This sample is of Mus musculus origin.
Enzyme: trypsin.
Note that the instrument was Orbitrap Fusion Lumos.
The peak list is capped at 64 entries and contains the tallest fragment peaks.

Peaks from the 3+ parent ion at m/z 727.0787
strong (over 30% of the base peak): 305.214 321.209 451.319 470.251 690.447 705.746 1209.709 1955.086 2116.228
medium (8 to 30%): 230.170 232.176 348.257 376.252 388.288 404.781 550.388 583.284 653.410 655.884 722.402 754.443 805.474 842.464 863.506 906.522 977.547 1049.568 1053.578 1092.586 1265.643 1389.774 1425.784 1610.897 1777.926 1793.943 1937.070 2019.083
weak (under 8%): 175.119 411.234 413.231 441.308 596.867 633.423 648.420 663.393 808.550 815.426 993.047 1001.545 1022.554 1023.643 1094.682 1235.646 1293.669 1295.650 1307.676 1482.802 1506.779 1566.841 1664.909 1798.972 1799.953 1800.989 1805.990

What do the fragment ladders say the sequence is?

From precursor m/z 727.0787 and charge 3+, the neutral mass comes to 2178.214 Da.

y ions in order from the C-terminus, measured from water plus a proton (19.018):
y1 451.319: +432.301 = K(+304.21)
y2 550.388: +99.069 = V
y4 754.443: +204.055 = tentatively C + T, or G + M(+15.99), order unknown
The whole peptide (MH+) lies 1424.78 above the last y ion, matching a gap, left open

b-ion series, N-terminus onward, starting at 1.007 (a proton):
b1 376.252: +375.245 = A with the terminal +304.21
b2 808.550: +432.298 = K(+304.21)
b4 1023.643: +215.093 = tentatively N + T, or Q + S, order unknown
b5 1094.682: +71.039 = A
b6 1209.709: +115.027 = D
b8 1425.784: +216.075 = tentatively C + L/I, or D + T, or E + S, order unknown
b9 1482.802: +57.018 = G
Interval from the last b ion to the full peptide (MH+ less H2O): 678.41 = a gap, left open

Given the precursor mass, the b ion at 1482.802 and the y ion at 550.388 break bonds that are 147.04 apart: M(+15.99)

So far the sequence reads [+304.2071]-AK[+304.2071]{215.093}AD{216.075}GM[+15.9949]VK[+304.2071], with masses in place of the unread parts.

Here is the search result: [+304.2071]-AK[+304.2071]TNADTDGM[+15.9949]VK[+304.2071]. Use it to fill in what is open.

215.093 Da is TN, whose residues add up to 215.091.
216.075 Da is TD, whose residues add up to 216.075.
Peptide mass: 2178.214 Da (calculated).

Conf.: secure, 99%
Explained peaks: 305.214 is intact tag; 348.257 is a1; 376.252 is b1; 404.781 is b2 2+; 451.319 is y1; 550.388 is y2; 633.423 is y3-CH4SO; 655.884 is b7 2+; 690.447 is y4-CH4SO; 705.746 is precursor-CH4SO 3+; 754.443 is y4; 805.474 is y5-CH4SO; 808.550 is b2; 815.426 is b10 2+; 906.522 is y6-CH4SO; 1023.643 is b4; 1092.586 is y8-CH4SO; 1094.682 is b5; 1209.709 is b6; 1307.676 is y10-CH4SO; 1425.784 is b8; 1482.802 is b9; 1664.909 is b11-CH4SO